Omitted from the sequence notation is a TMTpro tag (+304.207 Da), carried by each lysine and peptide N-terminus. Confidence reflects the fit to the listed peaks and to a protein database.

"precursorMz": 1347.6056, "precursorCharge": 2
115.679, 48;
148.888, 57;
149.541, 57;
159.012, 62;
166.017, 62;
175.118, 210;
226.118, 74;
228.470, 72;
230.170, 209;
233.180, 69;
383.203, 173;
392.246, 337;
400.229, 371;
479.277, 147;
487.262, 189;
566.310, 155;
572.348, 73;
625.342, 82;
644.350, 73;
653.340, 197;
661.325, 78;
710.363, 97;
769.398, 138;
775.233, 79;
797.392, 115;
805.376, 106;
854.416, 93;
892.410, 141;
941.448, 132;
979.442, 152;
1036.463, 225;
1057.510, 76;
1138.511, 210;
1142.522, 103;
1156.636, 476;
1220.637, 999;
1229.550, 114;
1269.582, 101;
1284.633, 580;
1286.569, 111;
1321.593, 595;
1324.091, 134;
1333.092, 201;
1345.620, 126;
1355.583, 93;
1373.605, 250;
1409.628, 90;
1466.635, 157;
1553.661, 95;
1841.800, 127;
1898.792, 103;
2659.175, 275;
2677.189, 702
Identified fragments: 175.118 (y(1)); 226.118 (internal PGA); 383.203 (y(4)-NH3); 392.246 (b(1)); 400.229 (y(4)); 479.277 (b(2)); 487.262 (y(5)); 566.310 (b(3)); 625.342 (a(4)); 653.340 (b(4)); 661.325 (y(7)); 710.363 (b(5)); 769.398 (a(6)); 797.392 (b(6)); 805.376 (y(9)); 854.416 (b(7)); 892.410 (y(10)); 941.448 (b(8)); 979.442 (y(11)); 1036.463 (y(12)); 1142.522 (b(11)); 1229.550 (b(12)); 1286.569 (b(13)); 1321.593 (y(15)); 1345.620 (a(14)); 1373.605 (b(14))
Likeliest peptide: SSSSGSGSGSGSGSPSTGSSGSSSSPGAR
Confidence: almost certain, 99%
Could also be: none
Modifications: only the fixed ones | Theoretical neutral mass: 2693.1933 Da | Cleavages seen: 20 of 28 | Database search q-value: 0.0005 | Taxon: Mus musculus | Order taken from the database: G9-G11, P15-T17, G21-S22, P26-A28

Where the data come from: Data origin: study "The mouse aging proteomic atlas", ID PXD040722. Source species: Mus musculus. Conditions of this sample: strain: C57BL/6J; genotype: wild type; mixed in run: ages 6, 15, 24 and 30 months. The sample was digested using trypsin. Instrument: Orbitrap Fusion Lumos.